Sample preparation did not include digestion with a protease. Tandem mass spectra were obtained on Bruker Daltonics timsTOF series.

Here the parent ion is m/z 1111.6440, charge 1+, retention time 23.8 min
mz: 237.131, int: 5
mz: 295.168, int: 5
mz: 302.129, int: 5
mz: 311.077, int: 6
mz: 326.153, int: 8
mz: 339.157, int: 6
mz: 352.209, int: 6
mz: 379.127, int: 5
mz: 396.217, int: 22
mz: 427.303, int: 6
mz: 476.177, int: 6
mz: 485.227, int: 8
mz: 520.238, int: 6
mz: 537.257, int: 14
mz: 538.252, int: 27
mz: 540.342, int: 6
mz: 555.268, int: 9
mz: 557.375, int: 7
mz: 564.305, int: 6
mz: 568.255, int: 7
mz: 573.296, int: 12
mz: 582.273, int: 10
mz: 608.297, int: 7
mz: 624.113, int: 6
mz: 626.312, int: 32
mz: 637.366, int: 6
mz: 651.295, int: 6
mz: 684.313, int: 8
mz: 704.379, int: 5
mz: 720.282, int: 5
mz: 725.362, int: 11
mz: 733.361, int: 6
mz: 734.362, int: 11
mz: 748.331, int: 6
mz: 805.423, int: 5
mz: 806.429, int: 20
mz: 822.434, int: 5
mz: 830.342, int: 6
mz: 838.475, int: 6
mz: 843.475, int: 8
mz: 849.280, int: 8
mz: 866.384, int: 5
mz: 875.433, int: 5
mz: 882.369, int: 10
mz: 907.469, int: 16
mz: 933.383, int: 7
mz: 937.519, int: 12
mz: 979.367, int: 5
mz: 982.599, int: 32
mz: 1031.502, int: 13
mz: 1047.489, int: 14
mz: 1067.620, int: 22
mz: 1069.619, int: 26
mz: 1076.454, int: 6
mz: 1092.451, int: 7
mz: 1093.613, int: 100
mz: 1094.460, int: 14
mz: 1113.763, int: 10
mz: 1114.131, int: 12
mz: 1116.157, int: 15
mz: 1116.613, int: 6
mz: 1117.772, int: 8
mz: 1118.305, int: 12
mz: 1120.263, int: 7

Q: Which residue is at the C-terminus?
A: Arginine (R)

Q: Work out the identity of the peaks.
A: 396.217 int PQVA, 537.257 b5-H2O, 538.252 b5-NH3, 540.342 y5-NH3, 555.268 b5, 557.375 y5, 608.297 b6-H2O, 626.312 b6, 725.362 b7, 838.475 b8, 937.519 b9, 982.599 y9, 1093.613 p-H2O

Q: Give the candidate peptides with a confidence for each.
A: ETPQVAVIVR
Assignment confidence: 99%
Next best: none found

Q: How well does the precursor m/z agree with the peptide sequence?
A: -2.7 ppm, based on a calculated m/z of 1111.6470.

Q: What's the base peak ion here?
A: The peak at m/z 1093.613 is assigned to p-H2O, which represents the whole peptide after loss of water.

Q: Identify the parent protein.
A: Eukaryotic translation initiation factor 4 gamma 1 (EIF4G1, Q04637), residues 222 to 231.

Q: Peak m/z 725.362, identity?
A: m/z 725.362 corresponds to b7, i.e. the first 7 residues (ETPQVAV), charge 1+.